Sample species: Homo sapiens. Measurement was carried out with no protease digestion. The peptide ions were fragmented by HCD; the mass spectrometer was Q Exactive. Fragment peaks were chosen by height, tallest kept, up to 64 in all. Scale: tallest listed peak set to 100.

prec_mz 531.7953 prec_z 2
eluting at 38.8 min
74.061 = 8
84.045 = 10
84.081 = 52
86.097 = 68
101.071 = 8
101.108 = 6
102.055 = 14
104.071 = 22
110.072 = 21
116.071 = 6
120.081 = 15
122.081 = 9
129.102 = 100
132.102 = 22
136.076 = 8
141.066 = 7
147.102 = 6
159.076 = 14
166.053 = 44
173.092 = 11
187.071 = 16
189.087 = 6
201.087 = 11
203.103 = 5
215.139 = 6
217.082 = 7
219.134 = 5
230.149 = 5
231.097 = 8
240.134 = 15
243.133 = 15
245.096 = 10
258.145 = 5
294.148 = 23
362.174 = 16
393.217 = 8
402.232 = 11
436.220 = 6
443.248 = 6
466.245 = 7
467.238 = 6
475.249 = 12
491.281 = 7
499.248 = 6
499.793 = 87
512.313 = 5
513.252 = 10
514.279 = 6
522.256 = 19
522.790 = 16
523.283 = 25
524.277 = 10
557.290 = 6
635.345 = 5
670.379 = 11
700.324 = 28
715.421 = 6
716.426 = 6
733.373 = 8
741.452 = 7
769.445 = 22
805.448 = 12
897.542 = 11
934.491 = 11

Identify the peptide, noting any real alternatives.
* KEGLEIVKM[Oxidation] [99%]

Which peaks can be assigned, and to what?
166.053	y1
294.148	y2
393.217	y3
635.345	y5
805.448	y7
934.491	y8
258.145	b2
557.290	b5
670.379	b6
769.445	b7
897.542	b8
240.134	b2-H2O
101.108	a1
230.149	a2
741.452	a7
522.790	precursor-H2O++
523.283	precursor-NH3++
84.045	imm(E-H2O)
84.081	imm(K-NH3)
86.097	imm(L/I)
102.055	imm(E)

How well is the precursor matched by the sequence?
We calculate m/z 531.7968, so the error is -2.9 ppm.